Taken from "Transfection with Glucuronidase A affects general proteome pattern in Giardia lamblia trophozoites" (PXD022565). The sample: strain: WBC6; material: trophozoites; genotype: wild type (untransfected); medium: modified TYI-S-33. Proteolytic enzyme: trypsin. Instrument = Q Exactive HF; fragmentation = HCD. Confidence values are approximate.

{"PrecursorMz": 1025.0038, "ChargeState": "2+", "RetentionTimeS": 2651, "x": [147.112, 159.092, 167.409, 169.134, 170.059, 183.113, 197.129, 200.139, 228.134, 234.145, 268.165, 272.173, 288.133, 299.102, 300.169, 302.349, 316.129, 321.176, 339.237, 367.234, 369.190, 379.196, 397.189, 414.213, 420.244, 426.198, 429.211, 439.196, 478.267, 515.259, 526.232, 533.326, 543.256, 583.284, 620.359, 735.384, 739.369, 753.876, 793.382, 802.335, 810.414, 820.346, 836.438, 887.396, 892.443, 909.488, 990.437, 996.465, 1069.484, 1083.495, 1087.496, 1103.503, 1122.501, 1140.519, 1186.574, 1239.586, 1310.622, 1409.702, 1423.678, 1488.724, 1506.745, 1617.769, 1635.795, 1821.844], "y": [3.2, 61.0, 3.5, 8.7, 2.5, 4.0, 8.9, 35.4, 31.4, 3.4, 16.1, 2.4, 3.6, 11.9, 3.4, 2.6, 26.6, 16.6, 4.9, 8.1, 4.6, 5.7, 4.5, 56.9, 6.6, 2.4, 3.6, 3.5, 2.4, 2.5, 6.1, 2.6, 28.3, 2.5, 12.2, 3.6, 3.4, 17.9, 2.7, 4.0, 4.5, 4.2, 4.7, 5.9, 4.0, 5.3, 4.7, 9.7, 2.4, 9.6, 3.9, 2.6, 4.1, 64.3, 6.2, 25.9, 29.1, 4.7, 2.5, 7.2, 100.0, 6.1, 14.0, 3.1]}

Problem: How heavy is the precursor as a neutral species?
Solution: Computed: 2047.993 Da. Method: (m/z − 1.00728) × 2.

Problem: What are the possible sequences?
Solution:
  NLWEPVAVGSC(cam)TDSLVSSK | 99%

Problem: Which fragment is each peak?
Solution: {"y15": 1506.745, "y11": 1140.519, "imm W": 159.092, "b3": 414.213, "a2": 200.139, "b2": 228.134, "y13": 1310.622, "b4": 543.256, "int(WE)": 316.129, "y12": 1239.586, "y15++": 753.876, "y3": 321.176, "int(PVA)": 268.165, "y16": 1635.795, "y6": 620.359, "y9": 996.465, "y10": 1083.495, "int(PV)": 197.129, "int(PV-CO)": 169.134, "int(PVAV)": 367.234, "y15-H2O": 1488.724, "y4": 420.244, "b4-NH3": 526.232, "y16-H2O": 1617.769, "b8": 909.488, "y14": 1409.702, "y8": 836.438, "b7": 810.414, "b3-NH3": 397.189, "y11-H2O": 1122.501, "y7": 735.384, "int(LWE)": 429.211, "int(WE-CO)": 288.133, "b6": 739.369, "int(LW)": 300.169, "y2": 234.145, "y1": 147.112, "b7-NH3": 793.382, "y5": 533.326, "a4": 515.259}

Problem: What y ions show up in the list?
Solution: y1, y2, y3, y4, y5, y6, y7, y8, y9, y10, y11, y12, y13, y14, y15 and y16.

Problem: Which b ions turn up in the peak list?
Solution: b2, b3, b4, b6, b7 and b8.

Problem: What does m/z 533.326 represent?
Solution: m/z 533.326 represents y5, namely the last 5 residues (LVSSK), charge 1+.

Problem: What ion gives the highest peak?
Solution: For m/z 1506.745, the assignment is y15: the last 15 residues (PVAVGSCTDSLVSSK), charge 1+.